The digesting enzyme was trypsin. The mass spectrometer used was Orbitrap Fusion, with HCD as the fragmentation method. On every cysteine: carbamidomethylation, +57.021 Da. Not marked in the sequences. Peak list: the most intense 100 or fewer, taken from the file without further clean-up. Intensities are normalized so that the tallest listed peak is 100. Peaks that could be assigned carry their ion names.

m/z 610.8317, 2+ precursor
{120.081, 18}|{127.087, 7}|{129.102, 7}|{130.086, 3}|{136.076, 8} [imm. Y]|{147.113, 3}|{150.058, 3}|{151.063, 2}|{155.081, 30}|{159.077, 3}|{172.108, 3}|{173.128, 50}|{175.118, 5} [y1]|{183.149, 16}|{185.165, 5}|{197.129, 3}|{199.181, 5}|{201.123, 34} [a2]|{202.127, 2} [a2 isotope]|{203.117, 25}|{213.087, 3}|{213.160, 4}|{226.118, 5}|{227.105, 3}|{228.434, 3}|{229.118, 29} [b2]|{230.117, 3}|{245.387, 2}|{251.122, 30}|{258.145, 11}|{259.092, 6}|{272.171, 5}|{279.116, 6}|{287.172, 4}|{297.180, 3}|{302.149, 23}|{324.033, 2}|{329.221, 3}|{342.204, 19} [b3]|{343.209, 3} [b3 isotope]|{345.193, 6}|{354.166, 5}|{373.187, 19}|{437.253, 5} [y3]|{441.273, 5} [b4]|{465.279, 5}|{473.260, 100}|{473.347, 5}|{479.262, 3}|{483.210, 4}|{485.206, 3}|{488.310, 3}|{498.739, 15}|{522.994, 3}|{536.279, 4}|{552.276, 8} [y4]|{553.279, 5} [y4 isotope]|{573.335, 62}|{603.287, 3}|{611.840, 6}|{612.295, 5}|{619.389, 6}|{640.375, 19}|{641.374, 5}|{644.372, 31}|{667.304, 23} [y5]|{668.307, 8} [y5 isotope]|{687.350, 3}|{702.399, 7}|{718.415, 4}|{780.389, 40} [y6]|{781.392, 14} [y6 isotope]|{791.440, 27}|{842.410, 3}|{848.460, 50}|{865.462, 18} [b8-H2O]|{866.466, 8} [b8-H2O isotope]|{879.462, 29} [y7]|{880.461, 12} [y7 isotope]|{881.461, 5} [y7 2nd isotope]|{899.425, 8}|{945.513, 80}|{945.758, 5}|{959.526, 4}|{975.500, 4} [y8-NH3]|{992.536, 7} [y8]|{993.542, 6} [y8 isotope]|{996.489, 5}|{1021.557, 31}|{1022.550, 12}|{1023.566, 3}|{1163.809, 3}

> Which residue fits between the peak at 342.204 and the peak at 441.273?
Subtraction gives 99.069, which matches the residue mass of valine (V) (99.068).

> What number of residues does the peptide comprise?
It has 10 residues.

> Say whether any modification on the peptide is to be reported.
Affirmative: deamidation on N6.

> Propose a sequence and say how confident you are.
DLIVLN[+0.9840]DVYR [very high]

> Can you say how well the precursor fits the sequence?
The m/z should be 610.8297 in theory, so the error is +3.3 ppm.

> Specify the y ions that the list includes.
y1, y3, y4, y5, y6, y7 and y8.